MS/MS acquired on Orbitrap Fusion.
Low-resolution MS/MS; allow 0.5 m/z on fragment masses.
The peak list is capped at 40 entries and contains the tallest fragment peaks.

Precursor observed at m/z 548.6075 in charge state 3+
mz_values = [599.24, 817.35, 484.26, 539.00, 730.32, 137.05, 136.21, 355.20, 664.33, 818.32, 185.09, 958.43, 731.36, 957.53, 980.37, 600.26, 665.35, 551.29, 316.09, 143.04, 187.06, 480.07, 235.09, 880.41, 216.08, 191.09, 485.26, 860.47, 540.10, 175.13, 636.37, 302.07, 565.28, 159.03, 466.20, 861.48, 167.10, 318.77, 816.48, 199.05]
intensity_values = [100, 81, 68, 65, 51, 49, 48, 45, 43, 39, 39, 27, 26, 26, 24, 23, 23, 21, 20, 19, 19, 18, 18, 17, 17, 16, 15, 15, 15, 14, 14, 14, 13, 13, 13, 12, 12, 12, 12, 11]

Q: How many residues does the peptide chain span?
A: The peptide has 14 residues.

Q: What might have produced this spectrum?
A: VK[Label:13C(6)15N(2)]GEEIYSMDEGIR[Label:13C(6)15N(4)]
Conf.: 0.99
Other contenders: none found

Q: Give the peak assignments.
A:
* 136.21 = immonium Y
* 167.10 = y1-H2O
* 185.09 = y1
* 355.20 = y3
* 466.20 = y4-H2O
* 484.26 = y4
* 485.26 = y4 isotope
* 551.29 = b5
* 599.24 = y5
* 600.26 = y5 isotope
* 636.37 = a6 or b11-H2O++
* 664.33 = b6
* 665.35 = b6 isotope
* 730.32 = y6
* 731.36 = y6 isotope
* 817.35 = y7
* 818.32 = y7 isotope
* 980.37 = y8

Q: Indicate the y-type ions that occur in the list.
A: y1, y3, y4, y5, y6, y7 and y8.

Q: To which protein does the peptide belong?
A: Importin-9 (IPO9, Q96P70), residues 883 to 896.